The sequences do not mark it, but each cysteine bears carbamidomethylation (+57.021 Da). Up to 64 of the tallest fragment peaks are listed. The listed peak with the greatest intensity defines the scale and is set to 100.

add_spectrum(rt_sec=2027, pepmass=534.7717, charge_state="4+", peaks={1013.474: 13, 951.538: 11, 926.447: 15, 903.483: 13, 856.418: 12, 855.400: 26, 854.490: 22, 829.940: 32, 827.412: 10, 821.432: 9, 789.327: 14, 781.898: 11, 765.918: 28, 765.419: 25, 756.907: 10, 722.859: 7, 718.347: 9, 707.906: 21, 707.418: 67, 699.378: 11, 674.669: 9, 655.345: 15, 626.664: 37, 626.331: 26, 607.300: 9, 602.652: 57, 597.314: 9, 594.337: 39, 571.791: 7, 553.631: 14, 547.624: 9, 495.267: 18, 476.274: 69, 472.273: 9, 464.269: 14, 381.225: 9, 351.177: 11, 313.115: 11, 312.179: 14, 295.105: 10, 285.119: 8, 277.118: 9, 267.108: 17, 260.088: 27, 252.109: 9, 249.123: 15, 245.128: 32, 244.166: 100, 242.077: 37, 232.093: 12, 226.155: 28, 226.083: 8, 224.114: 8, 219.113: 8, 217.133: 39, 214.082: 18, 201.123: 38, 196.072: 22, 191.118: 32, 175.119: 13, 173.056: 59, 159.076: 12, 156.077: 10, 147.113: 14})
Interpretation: DGSAFEDGLRHPFIVNHPK
Assignment confidence: 99%
Close rivals: none found
Elemental formula: C96H142N28O28
Calculated monoisotopic mass: 2135.0548 Da
Mass error: +1.3 ppm
Share of listed intensity explained: 74%
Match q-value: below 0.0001
Source protein: Double-stranded RNA-specific adenosine deaminase (ADAR, P55265)
Residues: 1087-1105
Protein's organism: Homo sapiens
Neutral mass: 2135.058 Da
Order taken from the database: D1-G2, G8-H11
Explained peaks: 244.166 -> y2, 476.274 -> y8 2+, 707.418 -> y6, 173.056 -> b2, 602.652 -> y15 3+, 594.337 -> y5, 217.133 -> internal PF-CO, 242.077 -> b3-H2O, 626.664 -> y16 3+ isotope, 191.118 -> y3 2+, 245.128 -> internal PF, 829.940 -> y14 2+, 765.918 -> y13 2+ isotope, 226.155 -> y2-H2O, 260.088 -> b3, 626.331 -> y16 3+, 765.419 -> y13 2+, 854.490 -> y7, 707.906 -> y12 2+, 495.267 -> y4, 655.345 -> y17 3+, 249.123 -> internal FE-CO, 553.631 -> y14 3+, 147.113 -> y1, 903.483 -> y15 2+, 232.093 -> a3, 159.076 -> internal SA, 951.538 -> y8, 313.115 -> b4-H2O, 351.177 -> internal VNH, 756.907 -> y13-NH3 2+, 252.109 -> internal NH, 472.273 -> y12 3+, 821.432 -> y14-NH3 2+, 381.225 -> y3, 277.118 -> internal FE, 219.113 -> internal AF, 224.114 -> internal NH-CO

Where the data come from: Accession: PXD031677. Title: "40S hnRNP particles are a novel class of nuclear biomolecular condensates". Species sampled: Homo sapiens. Proteolytic enzyme: trypsin.